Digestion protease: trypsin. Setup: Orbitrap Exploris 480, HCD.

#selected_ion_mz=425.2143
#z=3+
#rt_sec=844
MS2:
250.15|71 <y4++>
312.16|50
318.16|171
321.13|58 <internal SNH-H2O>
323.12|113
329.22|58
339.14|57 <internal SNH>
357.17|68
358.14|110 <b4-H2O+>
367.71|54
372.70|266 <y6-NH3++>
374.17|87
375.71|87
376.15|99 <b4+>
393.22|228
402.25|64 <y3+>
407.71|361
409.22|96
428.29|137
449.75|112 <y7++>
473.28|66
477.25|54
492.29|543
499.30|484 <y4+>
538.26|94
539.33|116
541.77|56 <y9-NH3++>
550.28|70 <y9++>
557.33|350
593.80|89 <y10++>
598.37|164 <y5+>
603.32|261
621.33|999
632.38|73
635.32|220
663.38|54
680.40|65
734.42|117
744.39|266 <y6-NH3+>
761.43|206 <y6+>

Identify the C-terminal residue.
Arginine (R)

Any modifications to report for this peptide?
No.

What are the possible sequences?
SSSNHYVPNLR
Estimated confidence: 0.99

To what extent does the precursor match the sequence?
The calculated value is m/z 425.2143, and the resulting error is 0.0 ppm.

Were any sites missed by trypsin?
Missed sites: 0.

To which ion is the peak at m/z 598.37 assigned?
m/z 598.37 is labelled y5+, which refers to the last 5 residues (VPNLR), charge 1+.

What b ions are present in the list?
b4.